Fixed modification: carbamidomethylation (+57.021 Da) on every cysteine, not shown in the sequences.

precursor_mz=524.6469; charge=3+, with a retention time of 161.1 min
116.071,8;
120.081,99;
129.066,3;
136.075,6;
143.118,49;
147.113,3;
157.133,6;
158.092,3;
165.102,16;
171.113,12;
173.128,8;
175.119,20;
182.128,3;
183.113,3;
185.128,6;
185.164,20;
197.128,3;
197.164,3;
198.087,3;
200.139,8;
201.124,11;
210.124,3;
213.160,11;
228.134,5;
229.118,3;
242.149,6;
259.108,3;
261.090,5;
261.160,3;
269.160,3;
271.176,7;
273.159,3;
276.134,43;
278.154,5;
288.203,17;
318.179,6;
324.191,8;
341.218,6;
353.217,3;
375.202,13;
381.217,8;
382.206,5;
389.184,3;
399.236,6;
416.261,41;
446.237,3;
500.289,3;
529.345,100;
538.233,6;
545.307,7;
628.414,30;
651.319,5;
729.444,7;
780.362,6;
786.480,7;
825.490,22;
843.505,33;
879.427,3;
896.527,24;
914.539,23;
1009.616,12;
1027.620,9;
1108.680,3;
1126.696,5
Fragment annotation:
m/z 175.12: y1 +R
m/z 288.20: y2 +L
m/z 416.26: y3 +Q
m/z 529.35: y4 +L
m/z 628.41: y5 +V
m/z 786.48: y7 +GT
m/z 843.51: y8 +G
m/z 914.54: y9 +A
m/z 1027.62: y10 +L
m/z 1126.70: y11 +V
m/z 171.11: b2 +GL
m/z 318.18: b3 +F
m/z 446.24: b4 +Q
m/z 545.31: b5 +V
m/z 158.09: y1-NH3
m/z 271.18: y2-NH3
m/z 399.24: y3-NH3
m/z 825.49: y8-H2O
m/z 896.53: y9-H2O
m/z 1009.62: y10-H2O
m/z 1108.68: y11-H2O
m/z 143.12: a2
m/z 129.07: internal-AG
m/z 157.13: internal-LA-CO
m/z 173.13: internal-TV-CO
m/z 183.11: internal-TV-H2O
m/z 185.13: internal-LA
m/z 185.16: internal-VL-CO
m/z 200.14: internal-QV-CO
m/z 201.12: internal-TV
m/z 213.16: internal-VL
m/z 228.13: internal-QV
m/z 242.15: internal-LQ
m/z 261.16: internal-LF
m/z 276.13: internal-FQ
m/z 341.22: internal-QVL
m/z 375.20: internal-FQV
m/z 120.08: F immonium
Sequence: GLFQVLAGGTVLQLR
Estimated confidence: firm, 99%
Modifications: none; Chemical formula: C72H122N20O19; Calculated mass: 1570.9195 Da; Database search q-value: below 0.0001; From protein: Complement C1q subcomponent subunit A (C1qa, P98086); Precursor neutral mass: 1570.919 Da; Residues the ladder does not order: G1-L2, G9-T10

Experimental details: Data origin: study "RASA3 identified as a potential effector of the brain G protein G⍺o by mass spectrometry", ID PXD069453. The biological material was derived from Mus musculus. Experimental condition: material: whole brain lysate immunoprecipitate; treatment: anti-Gαo IP, GDP; dose: 100 µM nucleotide; extract: gel plug in-gel tryptic digest. The proteins were cleaved with trypsin. Measured on Q Exactive Plus (HCD).